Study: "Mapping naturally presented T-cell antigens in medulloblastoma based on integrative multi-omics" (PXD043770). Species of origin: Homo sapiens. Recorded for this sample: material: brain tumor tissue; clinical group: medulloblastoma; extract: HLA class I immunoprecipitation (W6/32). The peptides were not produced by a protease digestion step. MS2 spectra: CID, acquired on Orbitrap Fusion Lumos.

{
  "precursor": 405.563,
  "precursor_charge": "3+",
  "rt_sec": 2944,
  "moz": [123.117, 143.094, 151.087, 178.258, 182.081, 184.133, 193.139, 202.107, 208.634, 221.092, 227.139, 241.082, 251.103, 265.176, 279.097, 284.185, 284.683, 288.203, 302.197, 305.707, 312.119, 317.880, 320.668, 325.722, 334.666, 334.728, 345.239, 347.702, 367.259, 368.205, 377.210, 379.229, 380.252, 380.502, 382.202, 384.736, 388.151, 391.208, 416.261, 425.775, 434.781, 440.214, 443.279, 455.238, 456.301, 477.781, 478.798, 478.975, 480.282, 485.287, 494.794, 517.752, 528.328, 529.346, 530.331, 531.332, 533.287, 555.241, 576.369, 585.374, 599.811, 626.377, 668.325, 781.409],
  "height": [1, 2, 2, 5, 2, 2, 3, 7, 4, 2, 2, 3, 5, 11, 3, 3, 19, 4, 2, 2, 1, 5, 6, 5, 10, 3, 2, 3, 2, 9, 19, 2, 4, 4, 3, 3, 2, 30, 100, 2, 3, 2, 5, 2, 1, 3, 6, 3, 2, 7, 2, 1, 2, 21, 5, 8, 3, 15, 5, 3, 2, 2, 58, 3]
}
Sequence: EEAKDLIQRL
Posterior probability: 0.99
Molecular formula: C52H91N15O18
Matched intensity: 60%
Bonds covered: 6 of 9
Taxon: Homo sapiens
Measured neutral mass: 1213.667 Da
Peak identities: y3 = 416.261, b6-18 = 668.325, b7-18^2+ = 391.208, y4 = 529.346, b5-18 = 555.241, y4^2+ = 265.176, b6-18^2+ = 334.666, y8^2+ = 478.798, y7^2+ = 443.279, y2 = 288.203, y3^2+ = 208.634, b9-18^2+ = 533.287, b7-18 = 781.409, b2-18 = 241.082, b8-18^2+ = 455.238, b4-18 = 440.214, y6^2+ = 379.229, b3-18 = 312.119